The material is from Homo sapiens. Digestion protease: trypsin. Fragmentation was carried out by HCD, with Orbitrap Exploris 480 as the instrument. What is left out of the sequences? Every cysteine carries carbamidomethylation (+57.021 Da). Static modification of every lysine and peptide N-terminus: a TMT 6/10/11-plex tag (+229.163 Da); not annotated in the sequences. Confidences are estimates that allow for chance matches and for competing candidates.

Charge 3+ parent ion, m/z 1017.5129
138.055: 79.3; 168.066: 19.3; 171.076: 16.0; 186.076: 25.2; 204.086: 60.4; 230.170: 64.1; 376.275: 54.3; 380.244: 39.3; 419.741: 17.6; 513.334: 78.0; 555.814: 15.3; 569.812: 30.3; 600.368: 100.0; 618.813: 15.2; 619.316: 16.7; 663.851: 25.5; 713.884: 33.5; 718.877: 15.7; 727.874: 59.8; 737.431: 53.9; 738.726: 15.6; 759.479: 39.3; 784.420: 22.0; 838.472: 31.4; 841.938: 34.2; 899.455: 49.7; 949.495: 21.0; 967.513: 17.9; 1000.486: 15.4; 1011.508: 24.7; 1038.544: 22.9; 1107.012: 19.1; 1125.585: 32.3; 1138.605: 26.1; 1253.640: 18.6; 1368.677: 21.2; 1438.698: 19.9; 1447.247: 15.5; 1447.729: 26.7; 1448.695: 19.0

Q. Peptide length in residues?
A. Residues: 21.

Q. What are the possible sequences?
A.
1) GKDSYETSQLDDQSAETHSHK (very strong)

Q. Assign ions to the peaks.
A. tag ion (230.170); y(1) (376.275); b(3) 2+ (380.244); y(5) 2+ (419.741); y(2) (513.334); b(6) 2+ (569.812); y(3) (600.368); y(9)-NH3 2+ (618.813); y(9)-NH3 2+ isotope (619.316); b(8) 2+ (663.851); b(9)-H2O 2+ (718.877); b(9) 2+ (727.874); y(4) (737.431); b(3) (759.479); b(10) 2+ (784.420); y(5) (838.472); b(11) 2+ (841.938); b(12) 2+ (899.455); y(6)-H2O (949.495); y(6) (967.513); p-H2O 3+ (1011.508); y(7) (1038.544); y(8) (1125.585); b(6) (1138.605); y(9) (1253.640); y(10) (1368.677)

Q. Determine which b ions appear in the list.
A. b3, b6, b8, b9, b10, b11 and b12.